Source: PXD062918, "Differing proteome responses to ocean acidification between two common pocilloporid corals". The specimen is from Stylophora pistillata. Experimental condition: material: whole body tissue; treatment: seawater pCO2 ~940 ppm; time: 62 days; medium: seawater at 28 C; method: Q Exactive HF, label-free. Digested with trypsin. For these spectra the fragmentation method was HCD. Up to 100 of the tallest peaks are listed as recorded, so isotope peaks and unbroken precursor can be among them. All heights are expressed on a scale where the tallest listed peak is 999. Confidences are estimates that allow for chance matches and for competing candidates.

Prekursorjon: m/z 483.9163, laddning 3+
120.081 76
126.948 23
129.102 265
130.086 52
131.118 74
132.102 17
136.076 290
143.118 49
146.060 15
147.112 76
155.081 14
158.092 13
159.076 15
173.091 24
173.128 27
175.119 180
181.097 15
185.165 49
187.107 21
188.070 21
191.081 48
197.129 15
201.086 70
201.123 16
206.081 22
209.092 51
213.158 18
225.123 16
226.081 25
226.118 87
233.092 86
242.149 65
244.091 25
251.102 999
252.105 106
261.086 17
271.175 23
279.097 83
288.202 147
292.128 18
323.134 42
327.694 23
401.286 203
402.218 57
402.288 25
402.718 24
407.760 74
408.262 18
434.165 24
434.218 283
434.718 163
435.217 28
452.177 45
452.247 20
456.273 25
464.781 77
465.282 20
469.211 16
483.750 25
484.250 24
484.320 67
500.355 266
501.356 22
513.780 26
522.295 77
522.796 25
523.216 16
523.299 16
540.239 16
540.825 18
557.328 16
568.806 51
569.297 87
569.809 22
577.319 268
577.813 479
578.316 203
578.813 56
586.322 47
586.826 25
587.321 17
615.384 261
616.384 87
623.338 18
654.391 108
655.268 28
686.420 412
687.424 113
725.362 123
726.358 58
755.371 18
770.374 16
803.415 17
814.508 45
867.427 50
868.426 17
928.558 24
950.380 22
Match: DYQDNKADVILR, 99%
Modifications: none | Chemical formula: C62H100N18O22 | Calculated monoisotopic mass: 1448.7260 Da | Precursor mass error: +0.8 ppm | Share of listed intensity explained: 63% | Protein's organism: Stylophora pistillata | Neutral mass: 1448.727 Da
Peaks accounted for:
175.119: y1 +R
288.202: y2 +L
401.286: y3 +I
500.355: y4 +V
615.384: y5 +D
686.420: y6 +A
814.508: y7 +K
407.760: y7++
928.558: y8 +N
464.781: y8++
522.295: y9++ +D
586.322: y10++ +Q
279.097: b2 +DY
950.380: b8
158.092: y1-NH3
271.175: y2-NH3
456.273: y8-NH3++
513.780: y9-NH3++
577.319: y10-H2O++
577.813: y10-NH3++
261.086: b2-H2O
251.102: a2
185.165: int. VI-CO
213.158: int. VI
244.091: int. QD
292.128: int. YQ
136.076: immonium Y
252.105: a2 M+1
402.288: y3 M+1
408.262: y7++ M+1
465.282: y8++ M+1
501.356: y4 M+1
522.796: y9++ M+1
523.299: y9++ M+2
578.316: y10-NH3++ M+1
578.813: y10-NH3++ M+2
586.826: y10++ M+1
616.384: y5 M+1
687.424: y6 M+1